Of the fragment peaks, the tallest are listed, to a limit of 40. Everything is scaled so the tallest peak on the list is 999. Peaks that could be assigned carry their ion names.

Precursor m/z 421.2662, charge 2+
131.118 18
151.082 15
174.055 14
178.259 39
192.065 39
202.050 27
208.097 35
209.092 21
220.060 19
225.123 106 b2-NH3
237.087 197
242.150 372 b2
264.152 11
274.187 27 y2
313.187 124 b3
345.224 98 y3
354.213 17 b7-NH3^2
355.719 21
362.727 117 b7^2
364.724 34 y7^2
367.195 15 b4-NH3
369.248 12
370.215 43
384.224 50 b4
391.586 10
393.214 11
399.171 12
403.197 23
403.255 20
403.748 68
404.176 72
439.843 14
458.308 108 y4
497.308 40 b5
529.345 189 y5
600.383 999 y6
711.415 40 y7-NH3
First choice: LQAALARV (prob. 99%)
Molecular formula: C37H68N12O10; Calculated mass: 840.5181 Da; Precursor mass error: -0.3 ppm; Cleavages seen: 7 of 7; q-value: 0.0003; Neutral mass: 840.518 Da; Stretches of unproven order: none

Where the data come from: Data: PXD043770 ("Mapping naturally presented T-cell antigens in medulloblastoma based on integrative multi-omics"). The sample was sourced from Homo sapiens. The peptides were analyzed without enzymatic digestion. Acquired on Orbitrap Fusion Lumos with CID.